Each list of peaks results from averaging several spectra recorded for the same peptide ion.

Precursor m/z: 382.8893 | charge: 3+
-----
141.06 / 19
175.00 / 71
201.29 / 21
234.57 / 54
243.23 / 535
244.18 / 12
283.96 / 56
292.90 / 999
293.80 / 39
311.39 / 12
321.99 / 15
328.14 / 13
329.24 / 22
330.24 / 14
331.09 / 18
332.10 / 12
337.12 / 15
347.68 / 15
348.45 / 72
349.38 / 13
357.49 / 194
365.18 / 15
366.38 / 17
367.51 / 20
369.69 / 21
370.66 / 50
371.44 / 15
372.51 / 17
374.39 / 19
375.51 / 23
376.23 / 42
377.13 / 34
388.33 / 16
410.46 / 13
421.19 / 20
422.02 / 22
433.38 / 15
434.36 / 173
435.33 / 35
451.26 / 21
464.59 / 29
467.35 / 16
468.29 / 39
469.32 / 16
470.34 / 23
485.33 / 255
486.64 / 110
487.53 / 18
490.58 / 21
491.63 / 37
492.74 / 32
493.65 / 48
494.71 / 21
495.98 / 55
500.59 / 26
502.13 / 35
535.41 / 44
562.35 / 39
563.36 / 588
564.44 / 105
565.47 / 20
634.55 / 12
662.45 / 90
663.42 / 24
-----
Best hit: [iTRAQ8plex]-EEVPGRR 0.99
PTMs: an iTRAQ 8-plex tag on the N-terminus; Molecular formula: C41[13C]7H83N16[15N]O15; Monoisotopic mass: 1145.6460 Da; Explained intensity: 70%; Backbone bonds with an ion: 4 of 6; Residues the ladder does not order: P4-R6
Interpreted peaks: 485.33 -> y4, 243.23 -> y4²⁺, 292.90 -> y5²⁺ +V, 357.49 -> y6²⁺ +E, 434.36 -> b1 +[iTRAQ8plex]-E, 563.36 -> b2 +E, 662.45 -> b3 +V, 486.64 -> b6²⁺ +PGR, 535.41 -> a2, 435.33 -> b1 iso1, 564.44 -> b2 iso1, 663.42 -> b3 iso1

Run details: Taxon: Arabidopsis thaliana. The method of fragmentation was CID. Expect fragment mass errors of up to 0.5 m/z.